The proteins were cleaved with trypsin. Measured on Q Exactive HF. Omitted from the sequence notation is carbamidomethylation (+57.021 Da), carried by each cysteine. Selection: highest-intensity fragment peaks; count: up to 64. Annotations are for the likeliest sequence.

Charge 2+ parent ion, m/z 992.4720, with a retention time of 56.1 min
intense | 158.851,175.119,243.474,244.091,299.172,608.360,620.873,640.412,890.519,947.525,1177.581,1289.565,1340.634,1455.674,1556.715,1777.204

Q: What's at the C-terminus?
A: R (arginine).

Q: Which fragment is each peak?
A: y1 175.119 | y6 640.412 | y8 890.519 | y9 947.525 | y11 1177.581 | y12 1340.634 | y13 1455.674 | y14 1556.715 | b3 299.172 | int(NE) 244.091

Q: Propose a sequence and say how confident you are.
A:
1) LANETDYDDGSYGPVLVR (99%)

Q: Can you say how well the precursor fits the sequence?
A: Against the calculated m/z of 992.4684, the error is +3.7 ppm.

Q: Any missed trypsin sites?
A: Missed cleavages: none.